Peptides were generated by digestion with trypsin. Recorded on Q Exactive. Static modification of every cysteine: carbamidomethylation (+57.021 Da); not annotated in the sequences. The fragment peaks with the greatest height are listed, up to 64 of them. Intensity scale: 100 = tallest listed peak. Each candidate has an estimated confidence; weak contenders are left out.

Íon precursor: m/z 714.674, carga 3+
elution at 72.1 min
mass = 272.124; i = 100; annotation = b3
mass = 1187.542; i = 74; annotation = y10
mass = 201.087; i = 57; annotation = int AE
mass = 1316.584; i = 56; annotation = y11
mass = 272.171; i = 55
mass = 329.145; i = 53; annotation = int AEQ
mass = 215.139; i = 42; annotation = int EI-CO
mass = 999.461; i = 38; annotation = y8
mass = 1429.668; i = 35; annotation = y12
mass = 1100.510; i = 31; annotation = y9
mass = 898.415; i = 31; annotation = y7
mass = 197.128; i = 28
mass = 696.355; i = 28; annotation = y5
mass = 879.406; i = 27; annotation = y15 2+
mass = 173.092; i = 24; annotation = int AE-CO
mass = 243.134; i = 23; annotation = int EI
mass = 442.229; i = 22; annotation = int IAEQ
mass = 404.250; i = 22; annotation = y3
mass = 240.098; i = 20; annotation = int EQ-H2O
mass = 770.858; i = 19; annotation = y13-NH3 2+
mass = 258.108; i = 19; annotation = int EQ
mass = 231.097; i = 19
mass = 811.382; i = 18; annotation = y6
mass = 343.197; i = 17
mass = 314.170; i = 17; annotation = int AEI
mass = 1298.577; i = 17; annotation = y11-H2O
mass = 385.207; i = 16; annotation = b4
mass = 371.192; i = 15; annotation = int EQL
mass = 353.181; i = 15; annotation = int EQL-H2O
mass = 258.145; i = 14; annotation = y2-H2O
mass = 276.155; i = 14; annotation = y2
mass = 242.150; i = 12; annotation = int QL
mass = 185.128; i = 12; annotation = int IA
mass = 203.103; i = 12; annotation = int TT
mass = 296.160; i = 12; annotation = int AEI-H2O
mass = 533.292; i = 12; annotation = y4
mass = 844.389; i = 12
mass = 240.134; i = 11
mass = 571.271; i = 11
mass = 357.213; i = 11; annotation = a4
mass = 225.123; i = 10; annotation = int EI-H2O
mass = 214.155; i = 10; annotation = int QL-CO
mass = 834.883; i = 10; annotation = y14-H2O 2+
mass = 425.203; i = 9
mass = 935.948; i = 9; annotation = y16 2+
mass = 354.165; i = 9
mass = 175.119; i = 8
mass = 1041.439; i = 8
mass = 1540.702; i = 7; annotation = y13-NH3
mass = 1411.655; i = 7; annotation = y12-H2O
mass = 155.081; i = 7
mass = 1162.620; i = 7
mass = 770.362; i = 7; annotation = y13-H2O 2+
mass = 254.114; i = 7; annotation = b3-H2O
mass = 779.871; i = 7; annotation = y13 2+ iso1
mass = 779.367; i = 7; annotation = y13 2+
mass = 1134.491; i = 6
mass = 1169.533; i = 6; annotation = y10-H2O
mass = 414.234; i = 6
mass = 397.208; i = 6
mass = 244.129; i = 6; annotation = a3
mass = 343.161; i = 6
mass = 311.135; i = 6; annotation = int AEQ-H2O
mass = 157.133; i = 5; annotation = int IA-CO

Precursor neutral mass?
(m/z − 1.00728) × 3 = 2141.000 Da.

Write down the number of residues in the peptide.
19 residues long.

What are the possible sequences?
AAEIAEQLESTTSDYEKEK
P(correct): 98%
Runners-up: none in contention

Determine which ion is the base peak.
The peak at m/z 272.124 is the ion b3, which here means the first 3 residues (AAE), charge 1+.

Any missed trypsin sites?
1: after K17.

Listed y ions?
y2, y3, y4, y5, y6, y7, y8, y9, y10, y11, y12, y13, y15 and y16.

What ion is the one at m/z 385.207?
At m/z 385.207 the ion is b4, which denotes the first 4 residues (AAEI), charge 1+.